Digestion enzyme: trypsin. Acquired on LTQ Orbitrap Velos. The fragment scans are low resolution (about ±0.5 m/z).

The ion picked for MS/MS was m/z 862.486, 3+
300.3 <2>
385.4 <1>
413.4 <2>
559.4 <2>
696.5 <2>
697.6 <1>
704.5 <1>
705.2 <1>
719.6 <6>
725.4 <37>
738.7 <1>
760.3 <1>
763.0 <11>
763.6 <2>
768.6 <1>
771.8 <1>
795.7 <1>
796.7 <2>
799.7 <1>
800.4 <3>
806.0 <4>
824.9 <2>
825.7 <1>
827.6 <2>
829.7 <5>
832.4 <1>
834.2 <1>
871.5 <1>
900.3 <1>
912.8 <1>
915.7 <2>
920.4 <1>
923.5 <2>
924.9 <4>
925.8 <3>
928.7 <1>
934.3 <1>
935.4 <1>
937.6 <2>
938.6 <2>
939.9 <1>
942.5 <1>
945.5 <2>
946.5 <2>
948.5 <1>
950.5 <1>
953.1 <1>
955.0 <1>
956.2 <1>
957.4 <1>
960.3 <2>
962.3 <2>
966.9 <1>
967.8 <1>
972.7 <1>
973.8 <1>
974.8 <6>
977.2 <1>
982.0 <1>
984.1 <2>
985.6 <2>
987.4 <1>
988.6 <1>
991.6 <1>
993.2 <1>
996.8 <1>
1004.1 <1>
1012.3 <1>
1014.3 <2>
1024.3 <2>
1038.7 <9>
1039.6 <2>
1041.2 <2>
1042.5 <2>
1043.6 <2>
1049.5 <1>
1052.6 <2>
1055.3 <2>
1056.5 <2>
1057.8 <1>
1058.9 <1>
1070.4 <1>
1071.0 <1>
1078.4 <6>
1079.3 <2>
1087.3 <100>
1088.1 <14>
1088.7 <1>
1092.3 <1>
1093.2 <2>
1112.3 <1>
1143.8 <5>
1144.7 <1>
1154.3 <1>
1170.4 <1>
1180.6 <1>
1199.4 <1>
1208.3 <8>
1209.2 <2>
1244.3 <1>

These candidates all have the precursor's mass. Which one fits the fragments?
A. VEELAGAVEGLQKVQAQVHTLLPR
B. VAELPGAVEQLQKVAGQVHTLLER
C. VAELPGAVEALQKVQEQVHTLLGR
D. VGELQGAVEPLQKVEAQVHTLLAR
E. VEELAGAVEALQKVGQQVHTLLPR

C
For the b and y ions, the match counts are 5 for A, 12 for B, 21 for C, 7 for D and 5 for E.

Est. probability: 99%
Annotation:
mz,ion
1087.3,y20++
725.4,y20+++
763.0,y21+++
1038.7,y19++
1208.3,y22++
974.8,y17++
1143.8,y21++
829.7,y23+++
806.0,y22+++
924.9,y16++
696.5,y6
697.6,y6 isotope